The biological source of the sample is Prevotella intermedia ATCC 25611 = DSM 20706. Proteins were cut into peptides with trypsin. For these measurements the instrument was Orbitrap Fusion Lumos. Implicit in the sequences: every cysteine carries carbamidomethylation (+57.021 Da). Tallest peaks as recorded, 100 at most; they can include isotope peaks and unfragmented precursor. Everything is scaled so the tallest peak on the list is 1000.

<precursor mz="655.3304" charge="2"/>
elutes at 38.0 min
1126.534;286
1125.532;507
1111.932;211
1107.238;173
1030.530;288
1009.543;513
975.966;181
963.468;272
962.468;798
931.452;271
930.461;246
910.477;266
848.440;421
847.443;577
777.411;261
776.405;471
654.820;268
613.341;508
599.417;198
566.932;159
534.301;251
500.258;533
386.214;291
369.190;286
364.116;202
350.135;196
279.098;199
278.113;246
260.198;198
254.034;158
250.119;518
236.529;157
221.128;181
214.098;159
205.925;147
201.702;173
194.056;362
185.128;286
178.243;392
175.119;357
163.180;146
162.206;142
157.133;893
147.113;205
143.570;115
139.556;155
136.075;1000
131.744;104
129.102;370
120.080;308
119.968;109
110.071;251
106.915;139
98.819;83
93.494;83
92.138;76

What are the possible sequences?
{"AIYDAYLNPNR": 0.99}

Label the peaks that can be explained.
y1 +R at 175.119; y3 +PN at 386.214; y4 +N at 500.258; y5 +L at 613.341; y6 +Y at 776.405; y7 +A at 847.443; y8 +D at 962.468; y9 +Y at 1125.532; b2 +AI at 185.128; y3-NH3 at 369.190; a2 at 157.133; int. YD at 279.098; int. YDA at 350.135; immonium Y at 136.075; y6 iso1 at 777.411; y7 iso1 at 848.440; y8 iso1 at 963.468; y9 iso1 at 1126.534

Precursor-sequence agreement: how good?
We calculate m/z 655.3304, so the error is 0.0 ppm.

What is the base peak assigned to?
The peak at m/z 136.075 belongs to immonium Y, i.e. the immonium ion of tyrosine.

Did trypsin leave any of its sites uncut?
Missed cleavages: none.